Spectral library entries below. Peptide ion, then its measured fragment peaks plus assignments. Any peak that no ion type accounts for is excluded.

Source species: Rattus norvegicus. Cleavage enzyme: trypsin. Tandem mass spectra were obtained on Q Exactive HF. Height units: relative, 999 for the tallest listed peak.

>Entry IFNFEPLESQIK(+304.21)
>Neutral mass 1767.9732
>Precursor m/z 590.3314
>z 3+
peak_mz, INTENSITY, Annotation
451.320, 999, y1
564.404, 497, y2
120.081, 357, F immonium
233.165, 173, a2
262.119, 159, internal FN
340.187, 157, internal EPL
183.149, 145, internal PL-CO
211.144, 129, internal PL
779.496, 113, y4
375.203, 113, b3
651.314, 108, b5
675.437, 105, y3-NH3
305.215, 104, cleaved tag
216.098, 102, internal SQ
261.160, 95, b2
391.161, 85, internal NFE
234.124, 74, internal FN-CO
748.366, 69, b6
1118.676, 59, y7
538.229, 58, internal FNFE
555.278, 56, internal PLESQ
908.539, 54, y5
692.464, 51, y3
522.270, 47, b4
277.119, 45, internal FE
494.276, 43, a4
243.134, 42, internal LE
861.450, 41, b7
409.187, 41, internal FNF
634.284, 33, b5-NH3
427.219, 32, internal PLES
762.468, 31, y4-NH3
//
How sure: 0.99